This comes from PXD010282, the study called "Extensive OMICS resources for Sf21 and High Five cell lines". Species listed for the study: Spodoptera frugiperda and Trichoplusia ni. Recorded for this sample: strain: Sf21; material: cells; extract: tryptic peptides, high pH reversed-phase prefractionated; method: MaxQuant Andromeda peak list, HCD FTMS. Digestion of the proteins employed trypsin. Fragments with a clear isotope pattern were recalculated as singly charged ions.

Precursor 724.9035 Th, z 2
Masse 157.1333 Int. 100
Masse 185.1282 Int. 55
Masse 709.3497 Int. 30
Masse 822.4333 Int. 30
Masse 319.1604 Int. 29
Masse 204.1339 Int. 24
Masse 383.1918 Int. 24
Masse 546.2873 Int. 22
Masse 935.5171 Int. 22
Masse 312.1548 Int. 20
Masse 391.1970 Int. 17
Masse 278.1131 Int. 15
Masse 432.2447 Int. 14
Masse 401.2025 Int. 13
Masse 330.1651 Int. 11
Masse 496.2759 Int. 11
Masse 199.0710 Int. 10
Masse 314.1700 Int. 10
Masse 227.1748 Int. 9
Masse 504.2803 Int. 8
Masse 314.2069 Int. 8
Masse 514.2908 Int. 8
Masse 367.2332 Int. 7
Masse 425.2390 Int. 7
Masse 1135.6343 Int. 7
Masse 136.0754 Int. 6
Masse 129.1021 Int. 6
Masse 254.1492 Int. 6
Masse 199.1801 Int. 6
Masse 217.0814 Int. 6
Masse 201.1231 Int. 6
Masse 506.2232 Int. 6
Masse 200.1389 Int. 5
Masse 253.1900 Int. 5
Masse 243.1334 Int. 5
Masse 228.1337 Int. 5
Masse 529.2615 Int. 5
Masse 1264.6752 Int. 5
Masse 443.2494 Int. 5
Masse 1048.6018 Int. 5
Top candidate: AIESLILYNIDGK
How sure: confident
Modified residues: none | Chemical formula: C66H109N15O21 | Precursor mass error: +0.1 ppm | Measured neutral mass: 1447.792 Da | Residues whose order the peaks leave open: A1-I2, G12-K13
Fragment assignments:
157.1333 a2
185.1282 b2
709.3497 y6
822.4333 y7
319.1604 y3
204.1339 y2
383.1918 b4-H2O
546.2873 y5
935.5171 y8
312.1548 int IES-H2O
391.1970 int LYN
278.1131 int YN
432.2447 y4
401.2025 b4
330.1651 int IES
496.2759 b5-H2O
199.0710 int ES-H2O
314.1700 b3
227.1748 int LI
504.2803 int ILYN
314.2069 int SLI
514.2908 b5
1135.6343 y10
136.0754 Y immonium
129.1021 y1-H2O
199.1801 int LI-CO
217.0814 int ES
201.1231 int SL
506.2232 int YNID
200.1389 int NI-CO
243.1334 int IE
228.1337 int NI
529.2615 y5-NH3
1264.6752 y11
443.2494 int IESL
1048.6018 y9